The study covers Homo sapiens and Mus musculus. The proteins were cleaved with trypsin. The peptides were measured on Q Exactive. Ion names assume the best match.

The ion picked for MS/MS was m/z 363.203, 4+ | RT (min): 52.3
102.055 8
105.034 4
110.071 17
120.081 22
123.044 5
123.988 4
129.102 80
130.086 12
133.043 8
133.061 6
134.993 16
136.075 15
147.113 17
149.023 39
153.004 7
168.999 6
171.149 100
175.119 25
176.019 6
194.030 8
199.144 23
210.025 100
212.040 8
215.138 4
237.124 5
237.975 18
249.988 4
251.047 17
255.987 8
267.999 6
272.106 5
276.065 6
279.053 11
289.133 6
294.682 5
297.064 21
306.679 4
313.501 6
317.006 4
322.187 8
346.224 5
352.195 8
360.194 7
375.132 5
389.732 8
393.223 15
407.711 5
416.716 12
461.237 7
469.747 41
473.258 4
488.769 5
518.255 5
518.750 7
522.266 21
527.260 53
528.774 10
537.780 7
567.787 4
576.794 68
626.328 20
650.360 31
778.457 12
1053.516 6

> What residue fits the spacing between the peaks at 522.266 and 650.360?
The match is lysine (K): gap 128.094, residue mass 128.095.

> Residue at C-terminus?
The residue is arginine (R).

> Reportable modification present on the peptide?
Yes, specifically carbamidomethylation on C6.

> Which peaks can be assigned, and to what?
175.119 [y1], 322.187 [y2], 393.223 [y3], 522.266 [y4], 650.360 [y5], 778.457 [y6], 389.732 [y6²⁺], 469.747 [y7²⁺], 313.501 [y7³⁺], 1053.516 [y8], 527.260 [y8²⁺], 576.794 [y9²⁺], 626.328 [y10²⁺], 199.144 [b2], 461.237 [y7-NH3²⁺], 518.255 [y8-H2O²⁺], 518.750 [y8-NH3²⁺], 567.787 [y9-H2O²⁺], 171.149 [a2], 276.065 [int(DC(+57.02))], 289.133 [int(C(+57.02)K)], 375.132 [int(VDC(+57.02))], 102.055 [immonium E], 120.081 [immonium F], 133.043 [immonium C(cam)]

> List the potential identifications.
VVVVDC(+57.02)KKEAFR
P(correct): 0.99

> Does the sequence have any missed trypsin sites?
Yes, 2; the enzyme did not cut after K7 and K8.

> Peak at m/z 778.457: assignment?
That peak, m/z 778.457, is y6: the last 6 residues (KKEAFR), charge 1+.

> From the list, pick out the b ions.
b2.